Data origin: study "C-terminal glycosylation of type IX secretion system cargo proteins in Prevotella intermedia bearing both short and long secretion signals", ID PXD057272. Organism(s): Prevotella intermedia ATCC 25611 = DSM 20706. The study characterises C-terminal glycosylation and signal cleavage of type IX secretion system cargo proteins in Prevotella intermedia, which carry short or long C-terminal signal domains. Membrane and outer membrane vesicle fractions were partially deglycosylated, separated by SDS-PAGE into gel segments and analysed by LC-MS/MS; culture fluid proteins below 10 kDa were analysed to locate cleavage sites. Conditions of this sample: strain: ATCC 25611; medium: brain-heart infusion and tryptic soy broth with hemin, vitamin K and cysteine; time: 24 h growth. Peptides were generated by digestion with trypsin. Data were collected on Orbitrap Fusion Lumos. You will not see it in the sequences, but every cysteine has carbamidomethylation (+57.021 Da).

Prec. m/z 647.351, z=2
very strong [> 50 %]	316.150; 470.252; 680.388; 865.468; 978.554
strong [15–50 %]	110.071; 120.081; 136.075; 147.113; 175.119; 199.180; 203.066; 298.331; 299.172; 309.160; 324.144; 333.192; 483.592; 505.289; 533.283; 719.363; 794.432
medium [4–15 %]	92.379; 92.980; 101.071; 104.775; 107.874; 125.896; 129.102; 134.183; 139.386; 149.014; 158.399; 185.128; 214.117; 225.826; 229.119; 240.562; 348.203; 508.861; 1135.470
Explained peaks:
* 147.113 = y1
* 333.192 = y2
* 470.252 = y3
* 680.388 = y5
* 794.432 = y6
* 865.468 = y7
* 978.554 = y8
* 203.066 = b2
* 316.150 = b3
* 129.102 = y1-H2O
* 185.128 = int IA
* 229.119 = int DI
* 299.172 = int IAN
* 324.144 = int HW
* 348.203 = int PLH
* 110.071 = imm H
Best match: SDIIANPLHWK (almost certain, 99%)
PTMs: none
Formula: C60H92N16O16
Monoisotopic mass: 1292.6877 Da
Intensity explained: 65%
Backbone bonds with an ion: 8 of 10
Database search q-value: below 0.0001
Measured neutral mass: 1292.687 Da
Order not shown by the fragments: S1-D2, P7-L8